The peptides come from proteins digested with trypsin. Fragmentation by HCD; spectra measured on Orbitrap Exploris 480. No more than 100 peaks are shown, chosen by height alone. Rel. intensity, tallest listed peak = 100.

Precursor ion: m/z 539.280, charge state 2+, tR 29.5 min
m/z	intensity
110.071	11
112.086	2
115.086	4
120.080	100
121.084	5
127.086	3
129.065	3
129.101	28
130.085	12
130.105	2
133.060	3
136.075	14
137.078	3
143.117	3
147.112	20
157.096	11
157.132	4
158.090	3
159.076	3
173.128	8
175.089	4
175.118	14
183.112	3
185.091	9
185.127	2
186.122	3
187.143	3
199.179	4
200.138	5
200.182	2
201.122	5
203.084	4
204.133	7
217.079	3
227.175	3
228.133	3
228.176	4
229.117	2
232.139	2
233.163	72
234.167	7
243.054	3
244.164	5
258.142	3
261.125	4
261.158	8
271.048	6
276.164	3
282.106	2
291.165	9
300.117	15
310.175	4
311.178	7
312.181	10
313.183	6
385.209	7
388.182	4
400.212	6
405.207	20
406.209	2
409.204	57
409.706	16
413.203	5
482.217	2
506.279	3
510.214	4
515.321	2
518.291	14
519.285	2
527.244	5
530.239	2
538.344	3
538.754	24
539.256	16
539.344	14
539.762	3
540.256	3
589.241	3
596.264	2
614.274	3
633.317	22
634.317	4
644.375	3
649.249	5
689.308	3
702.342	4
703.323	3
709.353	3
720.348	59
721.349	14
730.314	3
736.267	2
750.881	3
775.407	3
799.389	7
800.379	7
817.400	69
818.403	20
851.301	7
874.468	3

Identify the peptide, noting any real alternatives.
FLPSDINSGK (confident)

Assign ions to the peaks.
147.11 is y_1, 204.13 is y_2, 291.17 is y_3, 405.21 is y_4, 518.29 is y_5, 633.32 is y_6, 720.35 is y_7, 817.40 is y_8, 409.20 is y_8^2, 261.16 is b_2, 129.10 is y_1-H2O, 130.09 is y_1-NH3, 186.12 is y_2-H2O, 388.18 is y_4-NH3, 702.34 is y_7-H2O, 703.32 is y_7-NH3, 799.39 is y_8-H2O, 800.38 is y_8-NH3, 233.16 is a_2, 157.10 is int(PS-CO), 185.09 is int(PS), 200.14 is int(IN-CO), 201.12 is int(DI-CO), 228.13 is int(IN), 229.12 is int(DI), 282.11 is int(PSD-H2O), 300.12 is int(PSD), 413.20 is int(LPSD), 527.24 is int(PSDIN), 614.27 is int(PSDINS), 120.08 is immonium F, 121.08 is immonium F M+1, 130.11 is y_1-H2O M+1, 234.17 is a_2 M+1, 406.21 is y_4 M+1, 409.71 is y_8^2 M+1, 634.32 is y_6 M+1, 721.35 is y_7 M+1, 818.40 is y_8 M+1

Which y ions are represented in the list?
y1, y2, y3, y4, y5, y6, y7 and y8.

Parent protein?
Isoform 3 of Tudor domain-containing protein 3 (TDRD3, Q9H7E2-3), residues 52 to 61.

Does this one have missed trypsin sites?
No missed sites.

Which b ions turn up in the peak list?
b2.